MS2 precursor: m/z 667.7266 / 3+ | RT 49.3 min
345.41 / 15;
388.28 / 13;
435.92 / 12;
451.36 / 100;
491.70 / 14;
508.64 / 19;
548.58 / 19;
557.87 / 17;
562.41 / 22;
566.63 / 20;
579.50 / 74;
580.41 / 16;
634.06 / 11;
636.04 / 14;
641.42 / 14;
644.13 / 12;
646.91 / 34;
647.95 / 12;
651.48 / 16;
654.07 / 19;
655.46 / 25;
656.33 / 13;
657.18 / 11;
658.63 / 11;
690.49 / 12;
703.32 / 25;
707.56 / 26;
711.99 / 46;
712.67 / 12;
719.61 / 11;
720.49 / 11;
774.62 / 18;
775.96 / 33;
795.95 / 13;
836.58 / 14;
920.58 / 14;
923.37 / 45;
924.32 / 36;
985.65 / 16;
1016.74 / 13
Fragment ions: y1 (451.36), y6++ (557.87), y2-NH3 (562.41), b7++ (566.63), y2 (579.50), y2 isotope (580.41), y3-NH3 (690.49), y3 (707.56), b9++ (711.99), b4 (774.62), b10++ (775.96), y5 (985.65), b6 (1016.74)
Rank 1: ILDK(tmtpro)LEDYQQK(tmtpro) (prob. 99%)
Modifications: a TMTpro tag on K4 and a TMTpro tag on K11
Formula: C78[13C]14H151N17[15N]4O27
Cleavages seen: 7 of 10
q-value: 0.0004
Protein's organism: Homo sapiens
Precursor neutral mass: 2000.158 Da
Residues the ladder does not order: I1-K4

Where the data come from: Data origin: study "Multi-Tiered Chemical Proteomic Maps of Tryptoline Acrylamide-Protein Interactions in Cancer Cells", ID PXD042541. The biological material was derived from Homo sapiens. The sample: strain: Ramos; material: cells. Digested with trypsin. Fragmentation technique: CID. The fragment scans are low resolution (about ±0.5 m/z).